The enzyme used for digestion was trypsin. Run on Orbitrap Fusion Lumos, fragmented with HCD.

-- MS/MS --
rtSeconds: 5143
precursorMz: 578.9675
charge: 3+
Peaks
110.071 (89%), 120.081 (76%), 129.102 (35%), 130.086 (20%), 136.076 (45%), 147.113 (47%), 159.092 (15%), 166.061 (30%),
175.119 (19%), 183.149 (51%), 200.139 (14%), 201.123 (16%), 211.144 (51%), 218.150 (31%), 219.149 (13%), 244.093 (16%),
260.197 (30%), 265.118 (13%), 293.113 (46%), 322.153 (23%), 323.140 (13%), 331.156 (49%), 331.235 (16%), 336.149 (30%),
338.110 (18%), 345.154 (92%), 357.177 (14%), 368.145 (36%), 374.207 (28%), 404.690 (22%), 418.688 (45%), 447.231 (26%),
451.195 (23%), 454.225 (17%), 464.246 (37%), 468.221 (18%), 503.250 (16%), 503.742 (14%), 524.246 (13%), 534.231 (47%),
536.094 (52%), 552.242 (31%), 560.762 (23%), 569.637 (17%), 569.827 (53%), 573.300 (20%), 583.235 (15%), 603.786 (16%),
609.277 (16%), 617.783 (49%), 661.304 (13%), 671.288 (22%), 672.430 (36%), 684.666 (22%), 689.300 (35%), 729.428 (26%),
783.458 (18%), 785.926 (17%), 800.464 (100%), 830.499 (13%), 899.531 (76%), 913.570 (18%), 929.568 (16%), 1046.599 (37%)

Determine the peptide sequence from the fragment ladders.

With a charge of 3+, the precursor at m/z 578.9675 amounts to 1733.881 Da as a neutral molecule.

From the C-terminus, the y series, with water plus one proton (19.018) as its origin:
y1 147.113: +128.095 = K
y2 260.197: +113.084 = L/I
y? 729.428: +469.231 = a stretch that the mass alone does not identify
y? 800.464: +71.036 = A
y? 899.531: +99.067 = V
y? 1046.599: +147.068 = F
Between the last y ion and the whole peptide (MH+): 688.29 = a stretch that the mass alone does not identify

Stepping through the b ions from the N-terminus, beginning from a proton (1.007):
b1 166.061: +165.054 = H with the terminal +27.99
b3 338.110: +172.049 = maybe D + G; order not shown
b4 451.195: +113.085 = L/I
b5 552.242: +101.047 = T
b6 689.300: +137.058 = H

Combined: [+27.9949]-H[172.049]LTHFVA[469.231]LK. These steps give only the mass of each gap. L is written for L/I.

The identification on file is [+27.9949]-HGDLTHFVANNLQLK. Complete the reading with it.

172.049 = GD (calculated 172.048)
469.231 = NNLQ (calculated 469.228)
Peptide mass: 1733.885 Da (calculated).

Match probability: 0.85
Interpreted peaks: 110.07 [imm H] | 120.08 [imm F] | 129.10 [y1-H2O] | 130.09 [y1-NH3] | 147.11 [y1] | 166.06 [b1] | 260.20 [y2] | 336.15 [b6-H2O²⁺] | 338.11 [b3] | 345.15 [b6²⁺] | 418.69 [b7²⁺] | 451.20 [b4] | 468.22 [b8²⁺] | 503.74 [b9²⁺] | 524.25 [a5] | 534.23 [b5-H2O] | 552.24 [b5] | 560.76 [b10²⁺] | 609.28 [b11-NH3²⁺] | 617.78 [b11²⁺] | 661.30 [a6] | 671.29 [b6-H2O] | 689.30 [b6] | 729.43 [y6] | 800.46 [y7] | 899.53 [y8] | 1046.60 [y9]